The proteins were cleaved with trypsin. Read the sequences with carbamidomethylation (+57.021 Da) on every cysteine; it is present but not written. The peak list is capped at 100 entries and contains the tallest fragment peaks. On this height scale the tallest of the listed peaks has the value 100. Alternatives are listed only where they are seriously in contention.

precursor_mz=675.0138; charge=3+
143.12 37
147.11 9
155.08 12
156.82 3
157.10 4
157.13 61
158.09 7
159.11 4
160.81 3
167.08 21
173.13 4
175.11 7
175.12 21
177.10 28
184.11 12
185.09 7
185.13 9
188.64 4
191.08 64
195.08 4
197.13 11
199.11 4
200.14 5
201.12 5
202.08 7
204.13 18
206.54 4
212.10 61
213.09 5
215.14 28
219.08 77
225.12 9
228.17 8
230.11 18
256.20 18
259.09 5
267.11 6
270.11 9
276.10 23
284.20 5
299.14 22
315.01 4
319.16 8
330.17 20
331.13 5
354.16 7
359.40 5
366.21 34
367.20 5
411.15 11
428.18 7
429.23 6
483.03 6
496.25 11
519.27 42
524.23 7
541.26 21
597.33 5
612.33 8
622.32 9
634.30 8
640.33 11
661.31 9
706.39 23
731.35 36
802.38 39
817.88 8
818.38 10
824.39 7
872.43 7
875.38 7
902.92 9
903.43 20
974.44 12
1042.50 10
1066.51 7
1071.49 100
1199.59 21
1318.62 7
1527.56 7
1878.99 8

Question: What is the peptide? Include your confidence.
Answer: AIPNSELVKPGDAPDACLR
Match confidence: high, 99%

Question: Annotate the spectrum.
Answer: 157.13 = a2 | 158.09 = y1-17 | 175.12 = y1 | 185.13 = b2 | 270.11 = int(PGD) | 299.14 = int(PNS) | 330.17 = int(SEL) | 331.13 = int(NSE) | 428.18 = int(PNSE) | 429.23 = int(SELV) | 519.27 = y4 | 541.26 = int(PNSEL) | 634.30 = y5 | 640.33 = int(PNSELV) | 731.35 = y6 | 802.38 = y7 | 974.44 = y9 | 1071.49 = y10 | 1199.59 = y11

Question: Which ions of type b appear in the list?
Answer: b2.

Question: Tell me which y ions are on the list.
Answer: y1, y4, y5, y6, y7, y9, y10 and y11.

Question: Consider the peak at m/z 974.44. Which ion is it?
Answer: That's y9 at m/z 974.44, in other words the last 9 residues (GDAPDACLR), charge 1+.

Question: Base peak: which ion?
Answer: The m/z 1071.49 peak is y10, meaning the last 10 residues (PGDAPDACLR), charge 1+.